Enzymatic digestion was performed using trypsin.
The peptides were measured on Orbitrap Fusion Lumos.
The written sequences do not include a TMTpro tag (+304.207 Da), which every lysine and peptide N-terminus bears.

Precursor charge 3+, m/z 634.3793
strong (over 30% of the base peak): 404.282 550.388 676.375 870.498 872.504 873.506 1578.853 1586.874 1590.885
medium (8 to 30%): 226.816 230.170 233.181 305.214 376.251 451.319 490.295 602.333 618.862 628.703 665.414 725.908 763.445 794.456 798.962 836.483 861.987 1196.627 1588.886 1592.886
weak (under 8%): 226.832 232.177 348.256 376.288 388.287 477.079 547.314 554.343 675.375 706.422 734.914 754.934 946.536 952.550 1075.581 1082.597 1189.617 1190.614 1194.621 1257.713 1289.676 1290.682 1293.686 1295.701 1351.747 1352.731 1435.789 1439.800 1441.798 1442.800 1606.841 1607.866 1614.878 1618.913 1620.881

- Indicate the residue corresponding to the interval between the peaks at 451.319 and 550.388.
  The interval measures 99.069 and matches valine (V), residue mass 99.068.

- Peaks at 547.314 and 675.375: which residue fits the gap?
  The two peaks differ by 128.061; this matches glutamine (Q), residue mass 128.059.

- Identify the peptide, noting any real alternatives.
  ANGQKEDVK, probability 99%

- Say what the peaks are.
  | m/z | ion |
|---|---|
| 305.214 | intact tag |
| 348.256 | a1 |
| 376.251 | b1 |
| 451.319 | y1 |
| 490.295 | b2 |
| 547.314 | b3 |
| 550.388 | y2 |
| 554.343 | b5++ |
| 618.862 | b6++ |
| 628.703 | p-NH3+++ |
| 665.414 | y3 |
| 675.375 | b4 |
| 676.375 | b7++ |
| 706.422 | y7++ |
| 725.908 | b8++ |
| 754.934 | y8-NH3++ |
| 763.445 | y8++ |
| 794.456 | y4 |
| 1351.747 | b7 |

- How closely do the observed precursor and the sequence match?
  Against the calculated m/z of 634.3806, the error is -2.0 ppm.

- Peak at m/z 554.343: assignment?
  m/z 554.343 corresponds to b5++, i.e. the first 5 residues (ANGQK), charge 2+.